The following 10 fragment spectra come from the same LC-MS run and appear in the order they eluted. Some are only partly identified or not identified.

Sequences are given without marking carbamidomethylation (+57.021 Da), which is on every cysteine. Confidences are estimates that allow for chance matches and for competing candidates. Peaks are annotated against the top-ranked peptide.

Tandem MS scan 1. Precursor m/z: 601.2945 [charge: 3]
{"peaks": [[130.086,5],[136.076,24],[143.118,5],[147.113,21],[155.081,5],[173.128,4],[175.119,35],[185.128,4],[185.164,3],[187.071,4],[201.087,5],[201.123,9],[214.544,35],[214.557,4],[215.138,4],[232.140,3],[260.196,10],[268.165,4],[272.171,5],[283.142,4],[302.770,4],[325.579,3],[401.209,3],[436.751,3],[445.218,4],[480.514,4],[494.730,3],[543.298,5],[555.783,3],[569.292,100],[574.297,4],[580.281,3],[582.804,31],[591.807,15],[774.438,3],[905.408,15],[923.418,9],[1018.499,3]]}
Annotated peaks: -
Sequence: not identified

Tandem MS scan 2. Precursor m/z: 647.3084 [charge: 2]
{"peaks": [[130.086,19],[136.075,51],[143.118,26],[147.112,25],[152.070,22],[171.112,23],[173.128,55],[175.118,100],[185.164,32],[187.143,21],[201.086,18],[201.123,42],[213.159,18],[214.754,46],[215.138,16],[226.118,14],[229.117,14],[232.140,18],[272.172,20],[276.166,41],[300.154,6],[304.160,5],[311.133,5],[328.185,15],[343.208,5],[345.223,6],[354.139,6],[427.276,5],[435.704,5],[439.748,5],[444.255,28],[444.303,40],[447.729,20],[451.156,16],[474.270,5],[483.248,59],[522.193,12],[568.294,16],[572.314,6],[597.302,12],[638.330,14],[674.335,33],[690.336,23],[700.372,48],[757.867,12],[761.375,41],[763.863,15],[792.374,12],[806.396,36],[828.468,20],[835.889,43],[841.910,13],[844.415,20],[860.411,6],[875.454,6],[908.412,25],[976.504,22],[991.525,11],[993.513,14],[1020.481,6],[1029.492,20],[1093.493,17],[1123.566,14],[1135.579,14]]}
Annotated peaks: 175.118 [y1 +R], 232.140 [y2 +G], 345.223 [y3 +I], 474.270 [y4 +E], 690.336 [y6 +TD], 761.375 [y7 +A], 908.412 [y8 +M[Oxidation]], 1093.493 [y10 +GQ], 201.123 [b2 +SL], 844.415 [y8-CH4SO], 1029.492 [y10-CH4SO], 173.128 [a2], 300.154 [EIG internal]
Sequence: SLGQM[Oxidation]ATDEIGR - 95%
Explained intensity: 27%
Bonds covered: 8 of 11
Order not shown by the fragments: S1-L2, G3-Q4, T7-D8

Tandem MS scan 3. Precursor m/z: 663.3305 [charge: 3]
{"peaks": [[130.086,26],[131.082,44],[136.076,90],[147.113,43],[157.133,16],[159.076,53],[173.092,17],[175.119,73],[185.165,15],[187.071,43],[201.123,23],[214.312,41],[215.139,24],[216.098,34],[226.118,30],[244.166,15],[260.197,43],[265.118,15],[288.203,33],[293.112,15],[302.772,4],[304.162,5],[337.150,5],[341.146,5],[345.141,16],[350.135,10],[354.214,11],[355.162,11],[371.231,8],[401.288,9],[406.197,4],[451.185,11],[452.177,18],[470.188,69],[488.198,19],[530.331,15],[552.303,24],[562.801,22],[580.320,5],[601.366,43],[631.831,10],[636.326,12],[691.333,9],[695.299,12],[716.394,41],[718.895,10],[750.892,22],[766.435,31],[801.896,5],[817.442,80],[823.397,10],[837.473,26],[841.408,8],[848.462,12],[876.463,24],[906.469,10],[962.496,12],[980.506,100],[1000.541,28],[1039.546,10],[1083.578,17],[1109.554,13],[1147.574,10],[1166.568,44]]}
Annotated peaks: 147.113 [y1 +K], 260.197 [y2 +L], 552.303 [y4 +YE], 766.435 [y6 +TI], 837.473 [y7 +A], 1000.541 [y8 +Y], 1147.574 [y9 +M[Oxidation]], 750.892 [y12^2 +PQK], 488.198 [b4], 841.408 [b7 +PQK], 130.086 [y1-NH3], 371.231 [y3-H2O], 1083.578 [y9-CH4SO], 718.895 [y12-CH4SO^2], 355.162 [b3-H2O], 470.188 [b4-H2O], 695.299 [b6-H2O], 823.397 [b7-H2O], 341.146 [DPQ internal], 354.214 [PQK internal], 406.197 [IYE internal], 136.076 [immonium Y]
Sequence: EDKDPQKM[Oxidation]YATIYELK - 98%
Explained intensity: 34%
Bonds covered: 8 of 15
Order not shown by the fragments: E1-D4, P5-K7, T11-I12, Y13-E14

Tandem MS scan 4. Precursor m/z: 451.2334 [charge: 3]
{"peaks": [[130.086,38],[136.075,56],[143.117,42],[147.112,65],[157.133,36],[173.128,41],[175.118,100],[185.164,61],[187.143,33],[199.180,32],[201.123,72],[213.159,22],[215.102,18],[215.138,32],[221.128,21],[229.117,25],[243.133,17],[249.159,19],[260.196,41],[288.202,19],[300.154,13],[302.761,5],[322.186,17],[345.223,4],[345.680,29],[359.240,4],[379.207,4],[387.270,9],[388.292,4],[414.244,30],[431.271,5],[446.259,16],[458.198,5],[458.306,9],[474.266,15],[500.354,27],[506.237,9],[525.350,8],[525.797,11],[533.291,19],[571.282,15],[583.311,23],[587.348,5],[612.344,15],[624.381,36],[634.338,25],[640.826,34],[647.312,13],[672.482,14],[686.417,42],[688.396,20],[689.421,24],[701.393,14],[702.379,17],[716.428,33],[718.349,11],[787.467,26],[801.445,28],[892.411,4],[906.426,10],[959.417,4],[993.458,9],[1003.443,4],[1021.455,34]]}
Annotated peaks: -
Sequence: not identified

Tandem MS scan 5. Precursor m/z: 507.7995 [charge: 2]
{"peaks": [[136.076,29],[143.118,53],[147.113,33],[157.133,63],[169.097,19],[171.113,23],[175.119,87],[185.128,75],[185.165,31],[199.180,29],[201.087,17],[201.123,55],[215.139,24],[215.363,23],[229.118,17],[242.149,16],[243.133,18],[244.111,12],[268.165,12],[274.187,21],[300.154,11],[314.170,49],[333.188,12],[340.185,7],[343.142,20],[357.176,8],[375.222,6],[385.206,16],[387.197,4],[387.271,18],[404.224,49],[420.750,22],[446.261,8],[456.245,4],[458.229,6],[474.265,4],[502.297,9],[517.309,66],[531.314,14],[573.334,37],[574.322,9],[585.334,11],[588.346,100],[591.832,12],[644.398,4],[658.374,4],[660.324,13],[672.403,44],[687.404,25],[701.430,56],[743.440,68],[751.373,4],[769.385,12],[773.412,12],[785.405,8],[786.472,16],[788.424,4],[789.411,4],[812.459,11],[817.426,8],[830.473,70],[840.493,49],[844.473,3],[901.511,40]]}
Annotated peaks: 175.119 [y1 +R], 333.188 [y3 +SA], 404.224 [y4 +A], 517.309 [y5 +I], 588.346 [y6 +A], 701.430 [y7 +L], 830.473 [y8 +E], 901.511 [y9 +A], 185.128 [b2 +LA], 314.170 [b3 +E], 387.197 [y4-NH3], 812.459 [y8-H2O], 157.133 [a2], 201.087 [AE internal], 215.139 [EL-CO internal], 243.133 [EL internal], 385.206 [AELA internal]
Sequence: LAELAIASAR - 99%
Explained intensity: 47%
Bonds covered: 8 of 9
Order not shown by the fragments: S8-A9

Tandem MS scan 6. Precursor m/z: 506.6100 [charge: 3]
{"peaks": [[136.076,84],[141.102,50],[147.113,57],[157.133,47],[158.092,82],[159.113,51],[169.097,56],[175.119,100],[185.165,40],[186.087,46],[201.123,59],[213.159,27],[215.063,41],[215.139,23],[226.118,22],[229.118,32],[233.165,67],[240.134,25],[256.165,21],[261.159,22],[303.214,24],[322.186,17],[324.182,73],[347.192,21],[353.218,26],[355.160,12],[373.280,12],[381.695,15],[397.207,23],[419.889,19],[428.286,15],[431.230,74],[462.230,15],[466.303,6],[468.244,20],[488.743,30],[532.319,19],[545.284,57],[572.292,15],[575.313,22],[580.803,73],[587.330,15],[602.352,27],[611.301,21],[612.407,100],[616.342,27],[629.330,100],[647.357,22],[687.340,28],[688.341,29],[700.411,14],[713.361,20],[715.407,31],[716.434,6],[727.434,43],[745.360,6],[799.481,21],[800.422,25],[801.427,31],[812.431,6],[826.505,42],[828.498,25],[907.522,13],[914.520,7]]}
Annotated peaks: 175.119 [y1 +R], 647.357 [y6], 324.182 [y6^2], 381.695 [y7^2 +D], 431.230 [y8^2 +V], 488.743 [y9^2 +D], 545.284 [y10^2 +I], 580.803 [y11^2 +A], 629.330 [y12^2 +P], 419.889 [y12^3], 261.159 [b2 +IF], 158.092 [y1-NH3], 745.360 [y7-NH3], 572.292 [y11-NH3^2], 233.165 [a2], 397.207 [PAID internal], 611.301 [PAIDVD internal]
Sequence: IFPAIDVDASGTRR - 99%
Explained intensity: 36%
Bonds covered: 8 of 13
Order not shown by the fragments: I1-F2, A9-R13
Likely co-fragmented peptide: SVNRTELIAAIAEK (3+), giving 147.113 [y1], 347.192 [y3], 602.352 [y6], 687.340 [b6], 800.422 [b7]

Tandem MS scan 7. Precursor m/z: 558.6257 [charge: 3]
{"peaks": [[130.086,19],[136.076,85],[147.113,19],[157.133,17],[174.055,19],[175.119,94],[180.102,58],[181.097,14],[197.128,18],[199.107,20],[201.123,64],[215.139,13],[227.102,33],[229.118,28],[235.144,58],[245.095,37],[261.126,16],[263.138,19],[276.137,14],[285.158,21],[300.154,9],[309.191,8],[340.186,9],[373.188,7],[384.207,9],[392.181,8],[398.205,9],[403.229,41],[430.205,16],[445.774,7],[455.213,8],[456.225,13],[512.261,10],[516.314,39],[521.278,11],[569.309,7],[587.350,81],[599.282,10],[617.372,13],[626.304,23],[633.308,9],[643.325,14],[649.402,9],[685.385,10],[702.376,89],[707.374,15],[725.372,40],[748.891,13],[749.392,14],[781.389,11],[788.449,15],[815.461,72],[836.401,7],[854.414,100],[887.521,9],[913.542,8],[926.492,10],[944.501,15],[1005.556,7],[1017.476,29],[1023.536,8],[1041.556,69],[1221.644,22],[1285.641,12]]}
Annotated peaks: -
Sequence: not identified

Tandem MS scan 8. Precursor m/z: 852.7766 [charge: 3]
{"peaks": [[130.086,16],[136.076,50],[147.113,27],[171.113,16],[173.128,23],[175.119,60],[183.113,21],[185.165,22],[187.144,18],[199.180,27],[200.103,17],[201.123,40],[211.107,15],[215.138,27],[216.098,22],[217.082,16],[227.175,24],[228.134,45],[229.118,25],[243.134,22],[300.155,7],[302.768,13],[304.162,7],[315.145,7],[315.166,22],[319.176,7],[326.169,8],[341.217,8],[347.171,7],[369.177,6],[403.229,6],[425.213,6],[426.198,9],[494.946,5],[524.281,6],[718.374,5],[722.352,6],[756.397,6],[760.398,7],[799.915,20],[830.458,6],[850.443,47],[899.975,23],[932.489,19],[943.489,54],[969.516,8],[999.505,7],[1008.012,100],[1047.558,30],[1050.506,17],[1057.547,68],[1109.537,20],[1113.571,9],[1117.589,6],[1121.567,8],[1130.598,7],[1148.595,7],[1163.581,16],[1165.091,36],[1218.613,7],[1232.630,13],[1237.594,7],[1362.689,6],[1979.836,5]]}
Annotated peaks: 175.119 [y1 +R], 756.397 [y14^2], 799.915 [y15^2 +S], 850.443 [y16^2 +T], 899.975 [y17^2 +V], 943.489 [y18^2 +S], 1008.012 [y19^2 +E], 1057.547 [y20^2 +V], 1121.567 [y21^2 +Q], 1165.091 [y22^2 +S], 228.134 [b2 +LN], 315.166 [b3 +S], 1218.613 [y12-NH3], 999.505 [y19-NH3^2], 211.107 [b2-NH3], 425.213 [b4-H2O], 426.198 [b4-NH3], 524.281 [b5-H2O], 171.113 [AV internal], 173.128 [VT-CO internal], 183.113 [VT-H2O internal], 187.144 [IT-CO internal], 201.123 [VT internal], 215.138 [IT internal], 216.098 [SQ internal], 217.082 [ES internal], 229.118 [VE internal], 136.076 [immonium Y]
Sequence: LNSQVESVTSYITTYRGAVGPSAR - 90%
Explained intensity: 65%
Bonds covered: 10 of 23
Order not shown by the fragments: L1-N2, Y11-A23

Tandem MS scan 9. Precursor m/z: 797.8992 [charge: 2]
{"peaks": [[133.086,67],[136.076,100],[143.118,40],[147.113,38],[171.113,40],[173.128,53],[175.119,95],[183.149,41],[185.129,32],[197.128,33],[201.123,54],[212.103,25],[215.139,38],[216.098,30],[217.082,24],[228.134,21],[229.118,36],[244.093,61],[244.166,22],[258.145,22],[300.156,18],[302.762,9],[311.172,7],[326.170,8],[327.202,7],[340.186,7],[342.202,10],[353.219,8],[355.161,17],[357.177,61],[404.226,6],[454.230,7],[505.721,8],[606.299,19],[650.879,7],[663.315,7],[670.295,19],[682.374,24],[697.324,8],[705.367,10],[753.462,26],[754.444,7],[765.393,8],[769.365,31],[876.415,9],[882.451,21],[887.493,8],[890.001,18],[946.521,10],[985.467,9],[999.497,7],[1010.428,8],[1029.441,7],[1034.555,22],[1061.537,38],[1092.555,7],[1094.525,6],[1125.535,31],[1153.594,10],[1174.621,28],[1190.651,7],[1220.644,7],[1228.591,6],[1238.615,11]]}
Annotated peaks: 175.119 [y1 +R], 670.295 [y6], 769.365 [y7 +V], 882.451 [y8 +L], 1125.535 [y10 +DQ], 1238.615 [y11 +L], 244.093 [b2 +NE], 357.177 [b3 +L], 606.299 [y6-CH4SO], 705.367 [y7-CH4SO], 1061.537 [y10-CH4SO], 1174.621 [y11-CH4SO], 216.098 [a2], 342.202 [LLD internal], 136.076 [immonium Y]
Sequence: NELLDQLVYAM[Oxidation]GGR - 85% or something unlisted - 15%
Explained intensity: 38%
Bonds covered: 7 of 13
Order not shown by the fragments: N1-E2, D5-Q6, Y9-G13

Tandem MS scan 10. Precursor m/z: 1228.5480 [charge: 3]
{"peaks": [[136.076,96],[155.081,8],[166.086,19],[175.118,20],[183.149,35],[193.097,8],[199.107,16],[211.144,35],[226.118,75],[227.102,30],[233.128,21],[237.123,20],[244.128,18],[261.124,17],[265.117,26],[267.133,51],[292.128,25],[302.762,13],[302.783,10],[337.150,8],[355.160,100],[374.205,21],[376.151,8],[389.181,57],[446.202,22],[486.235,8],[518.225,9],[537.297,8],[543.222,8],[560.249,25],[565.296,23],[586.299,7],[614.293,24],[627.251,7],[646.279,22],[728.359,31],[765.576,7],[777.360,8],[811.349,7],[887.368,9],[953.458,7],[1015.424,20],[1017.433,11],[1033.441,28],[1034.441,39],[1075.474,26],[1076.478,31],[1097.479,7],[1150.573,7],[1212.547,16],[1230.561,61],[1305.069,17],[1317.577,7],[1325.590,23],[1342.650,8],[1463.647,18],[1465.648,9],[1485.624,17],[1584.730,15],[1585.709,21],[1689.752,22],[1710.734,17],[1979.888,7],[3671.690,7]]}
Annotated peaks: -
Sequence: unidentified

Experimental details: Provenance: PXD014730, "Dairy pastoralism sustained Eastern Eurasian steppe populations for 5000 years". Ancient dental calculus from individuals at archaeological sites in the Eastern Eurasian steppe was analysed by shotgun proteomics to detect dietary milk proteins. The aim was to date the onset of ruminant and horse dairying across about 5000 years. Recorded for this sample: organism: Homo sapiens (ancient); material: dental calculus; extract: demineralized, SP3 protein extraction. Proteolytic enzyme: trypsin. Acquisition instrument: Q Exactive.